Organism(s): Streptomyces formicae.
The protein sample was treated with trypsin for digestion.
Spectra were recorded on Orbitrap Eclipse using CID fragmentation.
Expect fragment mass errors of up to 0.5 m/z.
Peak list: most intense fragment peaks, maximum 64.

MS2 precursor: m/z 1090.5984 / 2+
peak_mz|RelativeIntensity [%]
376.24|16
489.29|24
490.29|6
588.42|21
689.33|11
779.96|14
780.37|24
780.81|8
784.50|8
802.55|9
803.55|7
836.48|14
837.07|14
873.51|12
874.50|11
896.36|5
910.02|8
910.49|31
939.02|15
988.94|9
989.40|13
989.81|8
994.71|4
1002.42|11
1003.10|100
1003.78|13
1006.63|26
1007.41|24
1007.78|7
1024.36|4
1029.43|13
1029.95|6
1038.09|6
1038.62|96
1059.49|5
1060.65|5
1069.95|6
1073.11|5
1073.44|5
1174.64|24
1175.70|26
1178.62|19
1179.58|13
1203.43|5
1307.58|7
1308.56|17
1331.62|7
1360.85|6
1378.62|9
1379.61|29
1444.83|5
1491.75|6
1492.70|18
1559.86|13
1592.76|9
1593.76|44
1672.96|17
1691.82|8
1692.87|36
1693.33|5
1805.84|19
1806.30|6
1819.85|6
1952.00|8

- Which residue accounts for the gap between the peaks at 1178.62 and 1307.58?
  Difference 128.96, in line with glutamate (E) (residue mass 129.04).

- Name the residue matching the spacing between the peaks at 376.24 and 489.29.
  A difference of 113.05 is observed; it matches leucine or isoleucine (L/I), residue mass 113.08.

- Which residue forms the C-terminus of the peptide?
  S = serine.

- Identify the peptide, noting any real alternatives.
  (tmtpro)-AIVTLAEGDRIDIFGQAS (prob. 99%)

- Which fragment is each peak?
  b1 at 376.24 | b2 at 489.29 | b2 iso1 at 490.29 | b3 at 588.42 | b4 at 689.33 | b12^2+ at 779.96 | b5-H2O at 784.50 | b5 at 802.55 | b13^2+ at 836.48 | b6 at 873.51 | b14^2+ at 910.49 | y9 at 1006.63 | b17^2+ at 1038.09 | b9 at 1174.64 | y11 at 1178.62 | y11 iso1 at 1179.58 | y12 at 1307.58 | y13 at 1378.62 | y14 at 1491.75 | y15 at 1592.76 | y16 at 1691.82

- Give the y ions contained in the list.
  y9, y11, y12, y13, y14, y15 and y16.